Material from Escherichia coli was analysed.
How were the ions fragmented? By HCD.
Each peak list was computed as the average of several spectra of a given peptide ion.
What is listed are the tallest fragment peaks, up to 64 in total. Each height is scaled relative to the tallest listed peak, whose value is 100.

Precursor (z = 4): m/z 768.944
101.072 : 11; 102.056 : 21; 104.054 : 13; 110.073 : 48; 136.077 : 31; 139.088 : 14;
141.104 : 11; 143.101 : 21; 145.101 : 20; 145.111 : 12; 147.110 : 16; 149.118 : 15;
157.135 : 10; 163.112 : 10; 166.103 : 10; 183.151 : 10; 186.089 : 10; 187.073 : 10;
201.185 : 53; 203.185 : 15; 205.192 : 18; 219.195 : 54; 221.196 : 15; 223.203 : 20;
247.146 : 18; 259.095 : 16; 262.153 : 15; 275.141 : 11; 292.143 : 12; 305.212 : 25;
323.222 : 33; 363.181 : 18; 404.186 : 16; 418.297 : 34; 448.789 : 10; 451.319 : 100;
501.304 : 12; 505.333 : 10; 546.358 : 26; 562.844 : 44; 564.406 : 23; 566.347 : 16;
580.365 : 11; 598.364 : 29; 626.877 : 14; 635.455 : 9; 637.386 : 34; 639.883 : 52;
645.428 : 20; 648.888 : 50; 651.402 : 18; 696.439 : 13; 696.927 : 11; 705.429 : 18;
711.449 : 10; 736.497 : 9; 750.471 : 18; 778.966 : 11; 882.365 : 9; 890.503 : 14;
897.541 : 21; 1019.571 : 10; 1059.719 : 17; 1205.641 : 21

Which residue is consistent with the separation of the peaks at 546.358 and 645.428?
Observed 99.070, residue mass 99.068, matched to valine (V).

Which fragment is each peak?
451.319,y1
110.073,immonium H
418.297,b1
136.077,immonium Y
546.358,b2
305.212,intact tag
564.406,y2
102.056,immonium E
1205.641,b9
645.428,b3
363.181,internal-PGHA
1059.719,y7
292.143,internal-PGH
101.072,immonium Q
1019.571,b7
711.449,y11++
635.455,y3
736.497,y4

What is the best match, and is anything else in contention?
* [iTRAQ8plex]-IQVTGSEGELGIYPGHAPLLTAIK[iTRAQ8plex] (very strong)

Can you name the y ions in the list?
y1, y2, y3, y4, y7 and y11.

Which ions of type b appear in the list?
b1, b2, b3, b7 and b9.

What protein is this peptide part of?
ATP synthase epsilon chain (atpC, P0A6E6), residues 24 to 47.

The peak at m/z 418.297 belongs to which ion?
mz=418.297; ion=b1; description=the first residue (I), charge 1+